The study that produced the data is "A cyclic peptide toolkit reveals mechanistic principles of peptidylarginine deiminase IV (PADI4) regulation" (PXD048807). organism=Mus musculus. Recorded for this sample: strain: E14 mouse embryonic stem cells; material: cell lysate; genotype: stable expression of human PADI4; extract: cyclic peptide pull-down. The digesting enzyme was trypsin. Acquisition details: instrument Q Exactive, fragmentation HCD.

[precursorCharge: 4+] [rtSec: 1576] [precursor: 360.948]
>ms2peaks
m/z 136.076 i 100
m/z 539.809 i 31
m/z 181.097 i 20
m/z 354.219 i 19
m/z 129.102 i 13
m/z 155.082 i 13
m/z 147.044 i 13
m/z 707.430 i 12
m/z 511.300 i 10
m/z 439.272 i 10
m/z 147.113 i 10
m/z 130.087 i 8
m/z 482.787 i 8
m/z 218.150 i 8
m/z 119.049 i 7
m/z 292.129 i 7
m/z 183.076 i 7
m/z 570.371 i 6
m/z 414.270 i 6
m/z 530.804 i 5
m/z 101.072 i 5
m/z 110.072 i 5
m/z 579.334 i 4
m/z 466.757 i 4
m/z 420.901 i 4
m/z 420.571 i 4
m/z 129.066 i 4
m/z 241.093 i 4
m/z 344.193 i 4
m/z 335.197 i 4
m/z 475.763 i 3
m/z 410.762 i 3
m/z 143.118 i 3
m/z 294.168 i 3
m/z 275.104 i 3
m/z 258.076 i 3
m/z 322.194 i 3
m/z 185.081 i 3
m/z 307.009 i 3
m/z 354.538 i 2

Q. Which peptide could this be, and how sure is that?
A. YQAGGSGIHRPVAK (99%)

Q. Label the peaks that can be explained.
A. 101.072: imm. Q, 110.072: imm. H, 129.066: AG internal, 129.102: y1-H2O, 130.087: y1-NH3, 136.076: imm. Y, 147.113: y1, 218.150: y2, 275.104: b2-NH3, 292.129: b2, 294.168: HR internal, 322.194: y9+++, 354.219: y6++, 410.762: y7++, 414.270: y4, 439.272: y8++, 482.787: y9++, 511.300: y10++, 530.804: y11-H2O++, 539.809: y11++, 570.371: y5, 707.430: y6

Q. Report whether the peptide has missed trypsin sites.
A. None present.